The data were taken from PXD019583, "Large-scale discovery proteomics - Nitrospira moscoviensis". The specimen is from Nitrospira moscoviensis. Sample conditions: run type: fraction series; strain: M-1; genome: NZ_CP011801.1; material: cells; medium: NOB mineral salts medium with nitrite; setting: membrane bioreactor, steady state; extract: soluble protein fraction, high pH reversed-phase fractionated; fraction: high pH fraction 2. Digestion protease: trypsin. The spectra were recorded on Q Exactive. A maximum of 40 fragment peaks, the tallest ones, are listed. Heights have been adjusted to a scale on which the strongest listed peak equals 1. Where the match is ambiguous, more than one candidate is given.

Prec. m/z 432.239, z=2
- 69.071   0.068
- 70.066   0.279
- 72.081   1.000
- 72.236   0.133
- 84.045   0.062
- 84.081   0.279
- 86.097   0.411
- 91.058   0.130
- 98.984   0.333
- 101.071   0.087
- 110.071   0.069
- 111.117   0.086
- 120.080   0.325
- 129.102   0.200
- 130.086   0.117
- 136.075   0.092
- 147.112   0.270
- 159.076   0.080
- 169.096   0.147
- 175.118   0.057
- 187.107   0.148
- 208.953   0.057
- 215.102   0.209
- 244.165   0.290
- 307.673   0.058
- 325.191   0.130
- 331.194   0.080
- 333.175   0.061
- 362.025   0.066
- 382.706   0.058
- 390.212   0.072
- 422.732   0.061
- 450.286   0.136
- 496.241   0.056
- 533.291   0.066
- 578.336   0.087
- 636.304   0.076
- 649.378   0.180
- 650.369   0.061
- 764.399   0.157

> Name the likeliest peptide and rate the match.
VDAQFRK
P(correct): 99%
Runners-up: nothing close

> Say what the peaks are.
{"Imm-V": 72.081, "Imm-F": 120.080, "Imm-K-NH3": 84.081, "y1": 147.112, "b2": 215.102, "y1-H2O": 129.102, "y5": 649.378, "y6": 764.399, "a2": 187.107, "y3": 450.286, "y5++": 325.191, "y1-NH3": 130.086, "Imm-Q": 101.071, "y4": 578.336, "Imm-Q-NH3": 84.045, "y6++": 382.706}

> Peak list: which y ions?
y1, y3, y4, y5 and y6.

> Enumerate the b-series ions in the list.
b2.

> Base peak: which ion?
Peak at m/z 72.081, assigned Imm-V: the immonium ion of valine.